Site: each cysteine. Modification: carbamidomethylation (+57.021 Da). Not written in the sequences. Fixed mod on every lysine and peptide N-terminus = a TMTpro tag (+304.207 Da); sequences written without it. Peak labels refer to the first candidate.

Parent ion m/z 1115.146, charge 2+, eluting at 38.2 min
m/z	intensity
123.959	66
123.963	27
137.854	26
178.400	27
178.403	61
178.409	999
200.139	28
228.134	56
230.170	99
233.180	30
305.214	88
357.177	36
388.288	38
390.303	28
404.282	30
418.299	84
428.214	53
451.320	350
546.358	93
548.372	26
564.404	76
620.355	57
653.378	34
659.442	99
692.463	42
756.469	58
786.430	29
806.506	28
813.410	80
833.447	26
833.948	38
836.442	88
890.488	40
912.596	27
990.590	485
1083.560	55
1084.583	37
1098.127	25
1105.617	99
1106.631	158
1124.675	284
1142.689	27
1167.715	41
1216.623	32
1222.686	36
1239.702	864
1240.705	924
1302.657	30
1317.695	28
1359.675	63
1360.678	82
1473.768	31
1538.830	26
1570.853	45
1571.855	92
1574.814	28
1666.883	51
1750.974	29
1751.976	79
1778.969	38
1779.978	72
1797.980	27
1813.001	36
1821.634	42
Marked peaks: 451.320 = y1, 564.404 = y2, 692.463 = y3, 806.506 = y4, 990.590 = y6, 1105.617 = y7, 1317.695 = y9, 1570.853 = y11, 418.299 = b1, 546.358 = b2, 659.442 = b3, 912.596 = b5, 1124.675 = b7, 1239.702 = b8, 620.355 = b8++, 833.447 = b12++, 1778.969 = b13, 1222.686 = b8-NH3, 390.303 = a1, 1750.974 = a13, 1106.631 = precursor-NH3++, 305.214 = cleaved tag, 833.948 = b12++ 13C, 1240.705 = b8 13C, 1779.978 = b13 13C
Rank 1: IQIPRPDDPSNQIK
Posterior probability: 99%
Modifications: only the fixed ones
Chemical formula: C86[13C]14H167N23[15N]4O29
Calculated monoisotopic mass: 2228.2774 Da
Protein: Vigilin (HDLBP, Q00341)
Residues: 184-197
Protein's organism: Homo sapiens
Stretches of unproven order: P4-R5, P6-D7, P9-S10

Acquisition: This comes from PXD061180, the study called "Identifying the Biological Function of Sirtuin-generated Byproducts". The sample was sourced from Homo sapiens. The study asks whether O-acetyl-ADP-ribose, a byproduct of sirtuin deacetylation, and related metabolites bind proteins. HCT116 cell lysates were treated with water or each metabolite, heated over a temperature gradient, and the soluble proteome was quantified in one TMTpro multiplex using a proteome integral solubility (PISA) assay. The runs are basic reversed-phase fractions of that single multiplex. Recorded for this sample: strain: HCT116; material: cell lysate; extract: soluble fraction after 48-58 °C heat gradient; multiplexed treatments: water control, O-acetyl-ADP-ribose, ADP-ribose, nicotinamide, NAD, AMP (1 mM each). The digest was prepared with trypsin. Note that the data were acquired on Orbitrap Fusion Lumos with HCD fragmentation.